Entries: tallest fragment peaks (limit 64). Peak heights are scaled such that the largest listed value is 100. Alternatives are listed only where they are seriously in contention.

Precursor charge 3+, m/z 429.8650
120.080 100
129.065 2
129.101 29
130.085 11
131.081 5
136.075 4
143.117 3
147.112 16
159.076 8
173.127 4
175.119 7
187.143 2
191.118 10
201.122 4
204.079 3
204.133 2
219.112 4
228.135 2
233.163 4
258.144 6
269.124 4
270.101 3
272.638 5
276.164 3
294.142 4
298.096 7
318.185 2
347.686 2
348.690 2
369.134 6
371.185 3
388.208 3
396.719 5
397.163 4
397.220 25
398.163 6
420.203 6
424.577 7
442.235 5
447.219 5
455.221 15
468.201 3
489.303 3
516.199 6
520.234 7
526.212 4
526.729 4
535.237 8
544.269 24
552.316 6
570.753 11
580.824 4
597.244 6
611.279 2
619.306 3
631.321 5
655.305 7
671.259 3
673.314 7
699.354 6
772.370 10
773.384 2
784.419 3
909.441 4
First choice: FAC[+57.0215]HVEPGNEK (99%)
Monoisotopic mass: 1286.5714 Da
Precursor mass error: +1.4 ppm
Bonds covered: 8 of 10
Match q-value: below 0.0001
Neutral mass: 1286.573 Da
Stretches of unproven order: G8-E10
Interpreted peaks:
m/z 147.11: y1 +K
m/z 447.22: y4 +GNE
m/z 544.27: y5 +P
m/z 272.64: y5++
m/z 673.31: y6 +E
m/z 772.37: y7 +V
m/z 909.44: y8 +H
m/z 455.22: y8++
m/z 535.24: y9++ +C[+57.0215]
m/z 570.75: y10++ +A
m/z 219.11: b2 +FA
m/z 516.20: b4 +C[+57.0215]H
m/z 129.10: y1-H2O
m/z 130.09: y1-NH3
m/z 258.14: y2-H2O
m/z 655.31: y6-H2O
m/z 526.73: y9-NH3++
m/z 191.12: a2
m/z 269.12: int PGN
m/z 270.10: int C[+57.0215]H-CO
m/z 298.10: int C[+57.0215]H
m/z 369.13: int AC[+57.0215]H
m/z 397.16: int C[+57.0215]HV
m/z 398.16: int EPGN
m/z 468.20: int AC[+57.0215]HV
m/z 120.08: imm. F

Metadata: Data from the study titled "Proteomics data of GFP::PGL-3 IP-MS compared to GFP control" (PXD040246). Organism: Caenorhabditis elegans. Recorded for this sample: material: embryos; treatment: heat stress (26 °C); extract: GFP-Trap immunoprecipitation. Peptides were produced with trypsin as the protease. Which instrument and fragmentation? Orbitrap Exploris 480 and HCD.